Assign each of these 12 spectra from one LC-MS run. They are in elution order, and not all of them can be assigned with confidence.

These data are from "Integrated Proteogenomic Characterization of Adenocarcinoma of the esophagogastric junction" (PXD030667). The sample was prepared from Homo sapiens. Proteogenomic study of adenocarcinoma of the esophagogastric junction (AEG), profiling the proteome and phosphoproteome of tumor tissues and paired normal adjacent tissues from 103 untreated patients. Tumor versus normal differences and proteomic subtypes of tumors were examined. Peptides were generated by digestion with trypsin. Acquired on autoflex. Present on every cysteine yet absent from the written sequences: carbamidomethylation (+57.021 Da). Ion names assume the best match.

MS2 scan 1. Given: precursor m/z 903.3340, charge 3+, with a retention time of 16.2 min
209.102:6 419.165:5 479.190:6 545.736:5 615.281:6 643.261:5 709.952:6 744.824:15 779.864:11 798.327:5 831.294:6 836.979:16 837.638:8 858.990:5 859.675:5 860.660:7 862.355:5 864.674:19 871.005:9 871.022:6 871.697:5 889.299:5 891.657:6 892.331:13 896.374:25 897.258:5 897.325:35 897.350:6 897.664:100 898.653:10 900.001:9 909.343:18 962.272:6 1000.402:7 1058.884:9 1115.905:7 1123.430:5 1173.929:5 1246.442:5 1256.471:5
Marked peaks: y5 643.261 | y10^2+ 545.736 | y14^2+ 744.824 | y20^2+ 1115.905 | b8 962.272 | prec-H2O^3+ 897.325 | prec-NH3^3+ 897.664
Peptide call: EAYNDS[Phospho]SDEESSSHHGPGVQCAHQ
Certainty: 25%
Runners-up: EAYNDSS[Phospho]DEESSSHHGPGVQCAHQ (confidence 25%); EAY[Phospho]NDSSDEESSSHHGPGVQCAHQ (confidence 5%)
The doubt is over which residue is modified.
Observed mass: 2706.980 Da

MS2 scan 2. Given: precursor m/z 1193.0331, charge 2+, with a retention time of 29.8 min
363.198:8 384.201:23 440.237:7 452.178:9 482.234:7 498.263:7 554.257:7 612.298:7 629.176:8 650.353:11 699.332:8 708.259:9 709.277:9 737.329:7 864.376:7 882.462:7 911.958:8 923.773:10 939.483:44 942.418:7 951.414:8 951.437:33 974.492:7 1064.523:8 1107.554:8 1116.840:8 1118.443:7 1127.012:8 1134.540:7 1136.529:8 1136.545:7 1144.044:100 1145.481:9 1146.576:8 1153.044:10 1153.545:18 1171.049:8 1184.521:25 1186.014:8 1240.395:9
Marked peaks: y4 498.263 | y8 882.462 | y9 939.483 | b6 708.259 | b10 1118.443 | prec-H3PO4^2+ 1144.044 | prec-NH3^2+ 1184.521
Peptide call: TRGS[Phospho]PEPSPEAAADGPTVSPPER
Certainty: 85%
Observed mass: 2384.052 Da

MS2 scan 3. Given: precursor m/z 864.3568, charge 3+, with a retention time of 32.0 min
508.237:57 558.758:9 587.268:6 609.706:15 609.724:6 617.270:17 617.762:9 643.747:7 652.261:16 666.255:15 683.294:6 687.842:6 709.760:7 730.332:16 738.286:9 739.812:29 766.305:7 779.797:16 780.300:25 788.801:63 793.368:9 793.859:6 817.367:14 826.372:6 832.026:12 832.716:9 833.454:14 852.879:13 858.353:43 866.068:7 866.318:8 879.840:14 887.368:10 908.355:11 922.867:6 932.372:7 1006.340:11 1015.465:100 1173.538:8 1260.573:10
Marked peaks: y6 730.332 | y7 817.367 | y9 1015.465 | y9^2+ 508.237 | y10^2+ 558.758 | y11 1173.538 | y11^2+ 587.268 | y12 1260.573 | y15^2+ 793.368 | b8 1006.340 | b10^2+ 609.706 | b11^2+ 666.255 | b12^2+ 709.760 | b13^2+ 738.286 | b14^2+ 788.801 | b8-H3PO4 908.355 | b11-H3PO4^2+ 617.270 | b14-H3PO4^2+ 739.812 | b14-H2O^2+ 779.797 | b14-NH3^2+ 780.300 | b17-NH3^2+ 922.867 | prec-H2O^3+ 858.353
Peptide call: SRS[Phospho]LS[Phospho]NSNPDISGTPTSPDDEVR
Certainty: 20%
Runners-up: SRSLS[Phospho]NS[Phospho]NPDISGTPTSPDDEVR (confidence 15%); S[Phospho]RSLS[Phospho]NSNPDISGTPTSPDDEVR (confidence 15%); SRS[Phospho]LSNS[Phospho]NPDISGTPTSPDDEVR (confidence 15%)
The doubt is over which residue is modified.
Observed mass: 2590.049 Da

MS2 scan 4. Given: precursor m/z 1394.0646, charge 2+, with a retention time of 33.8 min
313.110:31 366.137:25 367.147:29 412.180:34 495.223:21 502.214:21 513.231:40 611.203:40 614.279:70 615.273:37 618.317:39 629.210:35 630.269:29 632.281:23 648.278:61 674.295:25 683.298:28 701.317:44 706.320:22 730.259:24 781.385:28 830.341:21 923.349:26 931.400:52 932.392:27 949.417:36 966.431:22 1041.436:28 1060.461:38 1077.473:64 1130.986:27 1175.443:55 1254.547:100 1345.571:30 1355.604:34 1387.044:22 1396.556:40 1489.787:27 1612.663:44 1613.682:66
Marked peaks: y5 618.317 | y6 781.385 | y11 1254.547 | y12 1355.604 | y14 1612.663 | b6 629.210 | b7 730.259 | b11 1175.443 | y8-NH3 966.431 | b6-H2O 611.203 | b7-H3PO4 632.281 | b10-H3PO4 949.417 | b11-H3PO4 1077.473
Peptide call: S[Phospho]SSSVTTSETQPCTPSSSDYSDLQR
Certainty: 55%
Runners-up: SSSS[Phospho]VTTSETQPCTPSSSDYSDLQR (confidence 15%); SSS[Phospho]SVTTSETQPCTPSSSDYSDLQR (confidence 5%); SS[Phospho]SSVTTSETQPCTPSSSDYSDLQR (confidence 5%)
The doubt is over which residue is modified.
Observed mass: 2786.115 Da

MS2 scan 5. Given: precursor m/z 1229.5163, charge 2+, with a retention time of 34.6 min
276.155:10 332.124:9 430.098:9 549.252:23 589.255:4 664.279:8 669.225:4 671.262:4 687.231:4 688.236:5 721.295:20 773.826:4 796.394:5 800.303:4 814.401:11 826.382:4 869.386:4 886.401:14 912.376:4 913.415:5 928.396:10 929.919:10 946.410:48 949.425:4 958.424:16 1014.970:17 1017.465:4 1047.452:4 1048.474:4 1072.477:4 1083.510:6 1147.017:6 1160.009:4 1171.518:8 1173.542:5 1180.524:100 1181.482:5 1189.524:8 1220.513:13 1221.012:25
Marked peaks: y2 276.155 | y5 549.252 | y6 664.279 | y7 721.295 | y9 946.410 | y10 1047.452 | y15^2+ 773.826 | y17^2+ 886.401 | y18^2+ 929.919 | y19^2+ 958.424 | y20^2+ 1014.970 | y21^2+ 1072.477 | b3 430.098 | b6 687.231 | b8 912.376 | b11 1181.482 | y9-H2O 928.396 | y19-H2O^2+ 949.425 | b3-H3PO4 332.124 | b6-H3PO4 589.255 | b6-H2O 669.225 | b8-H3PO4 814.401 | b11-H3PO4 1083.510 | prec-H3PO4^2+ 1180.524 | prec-H2O^2+ 1220.513 | prec-NH3^2+ 1221.012
Peptide call: S[Phospho]FDLGSPKPGDETTPQGDSADEK
Certainty: 99%
Observed mass: 2457.018 Da

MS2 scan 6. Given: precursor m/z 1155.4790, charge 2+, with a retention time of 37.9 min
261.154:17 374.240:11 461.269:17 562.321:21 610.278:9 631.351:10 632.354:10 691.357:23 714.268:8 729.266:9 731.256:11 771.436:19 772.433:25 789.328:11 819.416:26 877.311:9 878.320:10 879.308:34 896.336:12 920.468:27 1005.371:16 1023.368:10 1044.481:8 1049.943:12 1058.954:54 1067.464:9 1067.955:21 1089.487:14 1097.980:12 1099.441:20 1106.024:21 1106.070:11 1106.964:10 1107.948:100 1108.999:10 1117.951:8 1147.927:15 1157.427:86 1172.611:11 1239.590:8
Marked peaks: y3 261.154 | y4 374.240 | y5 461.269 | y6 562.321 | y7 691.357 | y8 819.416 | y9 920.468 | b10 1023.368 | b7-NH3 731.256 | b8-H2O 877.311 | b10-H2O 1005.371 | b8-H2O 13C 878.320
Peptide call: EFGANDNM[Oxidation]GASS[Phospho]ITQETSLGGK
Certainty: 55%
Runners-up: EFGANDNM[Oxidation]GAS[Phospho]SITQETSLGGK (confidence 35%)
The doubt is over which residue is modified.
Observed mass: 2308.943 Da

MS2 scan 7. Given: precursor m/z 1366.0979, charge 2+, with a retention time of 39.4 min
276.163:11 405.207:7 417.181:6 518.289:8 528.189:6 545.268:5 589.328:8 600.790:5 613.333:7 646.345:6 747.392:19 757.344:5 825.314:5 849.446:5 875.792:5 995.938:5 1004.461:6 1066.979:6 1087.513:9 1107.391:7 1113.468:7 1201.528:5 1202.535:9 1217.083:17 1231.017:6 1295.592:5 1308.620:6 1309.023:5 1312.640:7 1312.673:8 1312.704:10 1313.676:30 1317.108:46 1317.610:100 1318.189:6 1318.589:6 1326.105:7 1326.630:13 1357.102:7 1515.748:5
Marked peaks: y2 276.163 | y3 405.207 | y4 518.289 | y5 589.328 | y6 646.345 | y7 747.392 | b11 1201.528 | prec-H3PO4^2+ 1317.108 | prec-H2O^2+ 1357.102 | prec-H3PO4^2+ 13C 1317.610
Peptide call: SDISERPSVDDIES[Phospho]ETGSTGALETR
Certainty: 35%
Runners-up: SDISERPSVDDIESETGS[Phospho]TGALETR (confidence 35%); SDISERPSVDDIESET[Phospho]GSTGALETR (confidence 10%); S[Phospho]DISERPSVDDIESETGSTGALETR (confidence 5%)
The doubt is over which residue is modified.
Observed mass: 2730.181 Da

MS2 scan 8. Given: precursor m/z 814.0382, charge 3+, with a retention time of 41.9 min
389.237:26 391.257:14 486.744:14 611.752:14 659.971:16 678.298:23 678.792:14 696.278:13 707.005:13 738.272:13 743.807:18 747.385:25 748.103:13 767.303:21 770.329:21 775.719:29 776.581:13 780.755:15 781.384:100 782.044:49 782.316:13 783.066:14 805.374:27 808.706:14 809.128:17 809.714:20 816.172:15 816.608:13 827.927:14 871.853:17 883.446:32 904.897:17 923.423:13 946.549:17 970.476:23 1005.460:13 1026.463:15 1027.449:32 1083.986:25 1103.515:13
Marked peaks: y3 389.237 | y7 883.446 | y8 970.476 | b7 767.303 | b15-H2O^2+ 770.329 | prec-H3PO4^3+ 781.384
Peptide call: S[Phospho]LRGSDALSETSSVSHIEDLEK
Certainty: 30%
Runners-up: SLRGS[Phospho]DALSETSSVSHIEDLEK (confidence 25%)
The doubt is over which residue is modified.
Observed mass: 2439.093 Da

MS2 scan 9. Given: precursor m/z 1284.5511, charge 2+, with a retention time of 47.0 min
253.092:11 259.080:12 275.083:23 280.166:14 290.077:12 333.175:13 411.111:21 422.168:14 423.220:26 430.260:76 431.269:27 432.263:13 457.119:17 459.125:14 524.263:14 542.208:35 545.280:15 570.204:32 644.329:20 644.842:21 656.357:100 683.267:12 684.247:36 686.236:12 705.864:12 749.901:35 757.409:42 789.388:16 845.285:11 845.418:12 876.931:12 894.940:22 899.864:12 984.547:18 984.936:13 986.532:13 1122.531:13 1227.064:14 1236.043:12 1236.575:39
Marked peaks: y4 430.260 | y6 656.357 | y7 757.409 | b4 457.119 | b5 570.204 | b6 684.247 | y14-H2O^2+ 789.388 | y20-H3PO4^2+ 1122.531 | a5 542.208 | int. NC 275.083
Peptide call: [Gln->pyro-Glu]-QDDDLNCEPLS[Phospho]PHNITPEPVSK
Certainty: 90%
Observed mass: 2567.088 Da

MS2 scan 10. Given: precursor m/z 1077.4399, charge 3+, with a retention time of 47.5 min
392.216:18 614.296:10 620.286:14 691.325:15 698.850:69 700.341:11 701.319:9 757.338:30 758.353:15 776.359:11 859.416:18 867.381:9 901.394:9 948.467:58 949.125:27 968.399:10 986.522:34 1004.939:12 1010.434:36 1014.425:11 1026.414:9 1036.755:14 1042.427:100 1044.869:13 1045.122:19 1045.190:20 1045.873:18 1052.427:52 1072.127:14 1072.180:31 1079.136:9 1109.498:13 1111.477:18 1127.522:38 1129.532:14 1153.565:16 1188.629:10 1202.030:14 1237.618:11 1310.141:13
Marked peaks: y6 620.286 | y7 691.325 | y9 859.416 | y10 1026.414 | y19^2+ 1052.427 | b10 1014.425 | b11 1127.522 | b11-H2O 1109.498
Peptide call: VEGSPTEEANLPTELQDNS[Phospho]LS[Phospho]PAASEAGEK
Certainty: 55%
Runners-up: VEGSPTEEANLPT[Phospho]ELQDNSLS[Phospho]PAASEAGEK (confidence 5%)
The doubt is over which residue is modified.
Observed mass: 3229.298 Da

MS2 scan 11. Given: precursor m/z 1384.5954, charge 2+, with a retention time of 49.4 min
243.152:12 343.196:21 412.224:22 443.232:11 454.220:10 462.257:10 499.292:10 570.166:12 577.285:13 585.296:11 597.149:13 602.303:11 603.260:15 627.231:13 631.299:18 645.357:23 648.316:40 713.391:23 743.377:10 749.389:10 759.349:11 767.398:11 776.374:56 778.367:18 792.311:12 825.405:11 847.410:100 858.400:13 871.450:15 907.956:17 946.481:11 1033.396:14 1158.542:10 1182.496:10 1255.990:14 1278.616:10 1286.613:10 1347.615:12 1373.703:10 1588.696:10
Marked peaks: y4 462.257 | y5 577.285 | y6 648.316 | y7 776.374 | y8 847.410 | y9 946.481 | b3 343.196 | y7-NH3 759.349 | y16-H3PO4 1588.696 | b9-H3PO4 871.450
Peptide call: IQTSLTSAS[Phospho]LGSADENS[Phospho]VAQADDSLK
Certainty: 20%
Runners-up: IQTS[Phospho]LTSASLGSADENS[Phospho]VAQADDSLK (confidence 15%); IQTSLTSAS[Phospho]LGS[Phospho]ADENSVAQADDSLK (confidence 15%); IQTS[Phospho]LTSASLGS[Phospho]ADENSVAQADDSLK (confidence 10%)
The doubt is over which residue is modified.
Observed mass: 2767.176 Da

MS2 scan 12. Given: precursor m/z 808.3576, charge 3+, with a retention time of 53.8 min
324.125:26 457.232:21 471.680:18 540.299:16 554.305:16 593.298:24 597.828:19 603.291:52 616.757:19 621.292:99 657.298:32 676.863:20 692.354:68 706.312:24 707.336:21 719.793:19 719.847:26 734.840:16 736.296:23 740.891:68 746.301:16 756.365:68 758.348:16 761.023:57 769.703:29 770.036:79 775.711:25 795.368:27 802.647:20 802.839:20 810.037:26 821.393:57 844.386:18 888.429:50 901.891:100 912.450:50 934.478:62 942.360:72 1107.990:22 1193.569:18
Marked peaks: y6 692.354 | y7 821.393 | y8 934.478 | y11 1193.569 | y14^2+ 802.839 | y16^2+ 901.891 | b3 324.125 | b6 621.292 | b6-H2O 603.291 | b14-H2O^2+ 736.296 | a6 593.298
Peptide call: DHAPSIPTS[Phospho]PFGDSLESSTELR
Certainty: 85%
Observed mass: 2422.051 Da